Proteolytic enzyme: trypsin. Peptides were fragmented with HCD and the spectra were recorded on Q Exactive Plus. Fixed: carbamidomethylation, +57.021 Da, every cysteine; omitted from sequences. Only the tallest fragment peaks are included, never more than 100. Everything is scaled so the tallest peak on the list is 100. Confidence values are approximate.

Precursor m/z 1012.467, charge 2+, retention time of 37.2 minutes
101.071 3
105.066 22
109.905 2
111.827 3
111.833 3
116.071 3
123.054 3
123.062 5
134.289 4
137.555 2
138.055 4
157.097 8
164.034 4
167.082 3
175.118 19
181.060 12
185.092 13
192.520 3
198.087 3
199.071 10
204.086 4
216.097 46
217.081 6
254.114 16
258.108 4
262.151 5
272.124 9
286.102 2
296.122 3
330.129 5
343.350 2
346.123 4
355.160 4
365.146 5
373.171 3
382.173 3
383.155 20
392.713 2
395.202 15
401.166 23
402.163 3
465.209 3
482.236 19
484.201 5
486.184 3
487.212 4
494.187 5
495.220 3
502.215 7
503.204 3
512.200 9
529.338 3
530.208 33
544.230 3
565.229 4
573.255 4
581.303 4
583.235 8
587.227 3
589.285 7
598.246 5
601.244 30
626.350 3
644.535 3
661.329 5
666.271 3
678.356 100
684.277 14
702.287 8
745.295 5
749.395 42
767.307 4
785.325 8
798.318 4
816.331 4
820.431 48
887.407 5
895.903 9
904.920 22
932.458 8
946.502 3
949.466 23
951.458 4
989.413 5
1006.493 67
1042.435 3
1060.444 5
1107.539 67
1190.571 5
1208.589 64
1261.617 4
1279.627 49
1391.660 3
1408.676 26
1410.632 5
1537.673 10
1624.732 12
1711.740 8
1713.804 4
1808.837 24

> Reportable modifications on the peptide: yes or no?
No reportable modification.

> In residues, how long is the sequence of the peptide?
It contains 20 residues.

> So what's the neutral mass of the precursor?
Computed: 2022.919 Da. Method: (m/z − 1.00728) × 2.

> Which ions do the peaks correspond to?
y1+ (175.12) | y3+ (395.20) | y4+ (482.24) | y5+ (581.30) | y6+ (678.36) | y7+ (749.40) | y8+ (820.43) | y9+ (949.47) | y10+ (1006.49) | y11+ (1107.54) | y12+ (1208.59) | y13+ (1279.63) | y14+ (1408.68) | y16+ (1624.73) | y18+ (1808.84) | y18++ (904.92) | b2+ (216.10) | b5+ (487.21) | b7+ (745.30) | b8+ (816.33) | y4-NH3+ (465.21) | y6-NH3+ (661.33) | y9-NH3+ (932.46) | y12-H2O+ (1190.57) | y13-H2O+ (1261.62) | y14-NH3+ (1391.66) | y18-H2O++ (895.90) | b2-H2O+ (198.09) | b2-NH3+ (199.07) | b3-NH3+ (296.12) | b4-H2O+ (382.17) | b4-NH3+ (383.16) | b6-H2O+ (598.25) | b8-H2O+ (798.32) | internal-PS-CO (157.10) | internal-PS-H2O (167.08) | internal-PS (185.09) | internal-SE (217.08) | internal-PSS-H2O (254.11) | internal-GEA (258.11) | internal-PSS (272.12) | internal-EEA (330.13) | internal-SEE (346.12) | internal-PSSE (401.17) | internal-PSSEE (530.21) | internal-PSSEEA (601.24) | immonium Q (101.07)

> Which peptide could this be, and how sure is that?
SQPSSEEATTGEAAPVSGYR [firm]

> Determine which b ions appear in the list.
b2, b5, b7 and b8.